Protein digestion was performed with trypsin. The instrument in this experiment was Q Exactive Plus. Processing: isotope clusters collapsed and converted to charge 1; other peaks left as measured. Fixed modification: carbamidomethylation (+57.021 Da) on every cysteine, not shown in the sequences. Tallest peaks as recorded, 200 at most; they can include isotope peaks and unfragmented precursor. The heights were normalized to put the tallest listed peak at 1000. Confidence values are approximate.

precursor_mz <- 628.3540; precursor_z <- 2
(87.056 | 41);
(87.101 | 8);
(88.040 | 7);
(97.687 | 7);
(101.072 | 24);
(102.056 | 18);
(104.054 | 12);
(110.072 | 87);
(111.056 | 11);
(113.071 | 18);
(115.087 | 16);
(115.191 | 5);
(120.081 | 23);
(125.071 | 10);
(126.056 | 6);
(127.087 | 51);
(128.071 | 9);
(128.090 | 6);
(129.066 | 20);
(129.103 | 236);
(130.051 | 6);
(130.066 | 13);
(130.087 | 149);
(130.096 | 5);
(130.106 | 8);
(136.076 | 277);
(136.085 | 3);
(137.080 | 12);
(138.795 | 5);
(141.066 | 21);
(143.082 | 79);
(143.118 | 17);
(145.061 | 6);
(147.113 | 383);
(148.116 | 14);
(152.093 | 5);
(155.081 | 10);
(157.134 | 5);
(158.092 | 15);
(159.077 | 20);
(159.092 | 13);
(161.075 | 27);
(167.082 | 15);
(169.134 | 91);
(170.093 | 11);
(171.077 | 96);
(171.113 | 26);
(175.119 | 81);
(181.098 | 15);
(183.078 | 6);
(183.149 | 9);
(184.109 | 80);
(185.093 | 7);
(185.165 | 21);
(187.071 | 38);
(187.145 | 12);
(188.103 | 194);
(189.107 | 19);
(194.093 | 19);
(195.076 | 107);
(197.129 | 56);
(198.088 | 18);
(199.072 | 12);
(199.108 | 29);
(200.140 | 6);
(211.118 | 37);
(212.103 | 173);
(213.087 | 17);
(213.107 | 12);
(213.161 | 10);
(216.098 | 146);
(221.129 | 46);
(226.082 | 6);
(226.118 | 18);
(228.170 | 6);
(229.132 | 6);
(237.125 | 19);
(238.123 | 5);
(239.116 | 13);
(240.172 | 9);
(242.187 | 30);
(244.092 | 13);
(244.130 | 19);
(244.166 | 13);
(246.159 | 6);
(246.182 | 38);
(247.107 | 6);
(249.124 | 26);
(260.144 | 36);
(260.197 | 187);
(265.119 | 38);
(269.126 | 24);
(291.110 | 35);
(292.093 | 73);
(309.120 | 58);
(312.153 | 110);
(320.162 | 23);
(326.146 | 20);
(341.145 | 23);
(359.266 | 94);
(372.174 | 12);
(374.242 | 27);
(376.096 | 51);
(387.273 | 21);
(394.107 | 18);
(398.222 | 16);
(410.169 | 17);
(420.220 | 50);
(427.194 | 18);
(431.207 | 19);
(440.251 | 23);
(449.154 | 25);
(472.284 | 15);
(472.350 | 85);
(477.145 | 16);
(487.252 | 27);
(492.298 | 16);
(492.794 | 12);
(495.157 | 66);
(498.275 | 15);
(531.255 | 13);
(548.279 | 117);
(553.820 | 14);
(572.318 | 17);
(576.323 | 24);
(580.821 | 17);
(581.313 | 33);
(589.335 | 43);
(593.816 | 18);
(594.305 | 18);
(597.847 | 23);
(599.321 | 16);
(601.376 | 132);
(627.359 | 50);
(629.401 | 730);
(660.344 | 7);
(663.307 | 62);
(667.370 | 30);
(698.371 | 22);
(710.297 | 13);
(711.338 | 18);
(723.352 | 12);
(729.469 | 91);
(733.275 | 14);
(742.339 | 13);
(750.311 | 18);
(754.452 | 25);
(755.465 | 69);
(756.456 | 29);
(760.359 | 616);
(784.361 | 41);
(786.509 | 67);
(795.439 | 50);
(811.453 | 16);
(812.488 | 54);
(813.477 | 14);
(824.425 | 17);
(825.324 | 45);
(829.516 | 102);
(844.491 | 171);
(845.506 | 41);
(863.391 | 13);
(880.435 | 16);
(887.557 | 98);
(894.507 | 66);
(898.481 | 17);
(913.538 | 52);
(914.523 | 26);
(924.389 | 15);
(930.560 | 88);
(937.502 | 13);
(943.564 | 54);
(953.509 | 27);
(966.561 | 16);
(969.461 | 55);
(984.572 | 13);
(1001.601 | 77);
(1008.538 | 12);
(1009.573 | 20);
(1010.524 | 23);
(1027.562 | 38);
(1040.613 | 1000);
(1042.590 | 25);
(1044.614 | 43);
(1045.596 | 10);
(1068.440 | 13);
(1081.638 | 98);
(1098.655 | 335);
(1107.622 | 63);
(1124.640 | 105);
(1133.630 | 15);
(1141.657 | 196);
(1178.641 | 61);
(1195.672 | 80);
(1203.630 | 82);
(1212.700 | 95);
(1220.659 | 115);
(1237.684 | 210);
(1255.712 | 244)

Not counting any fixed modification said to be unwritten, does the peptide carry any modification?
No, none to report.

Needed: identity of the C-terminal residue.
Lysine, i.e. K.

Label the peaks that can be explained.
y1+ (147.11), y2+ (246.18), y4+ (374.24), y7+ (601.38), y8+ (729.47), y9+ (844.49), y10+ (943.56), y10++ (472.28), y11+ (1040.61), y12+ (1141.66), b2+ (216.10), b11+ (1010.52), y1-H2O+ (129.10), y1-NH3+ (130.09), y2-H2O+ (228.17), y12-NH3+ (1124.64), b2-H2O+ (198.09), b2-NH3+ (199.07), a1+ (87.06), a2+ (188.10), p+ (1255.71), int. PVDK (440.25), imm. D (88.04), y1+ iso1 (148.12), a2+ iso1 (189.11)

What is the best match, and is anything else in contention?
NTPVDKGGIGAVK
Probability correct: 0.99
Other contenders: n/a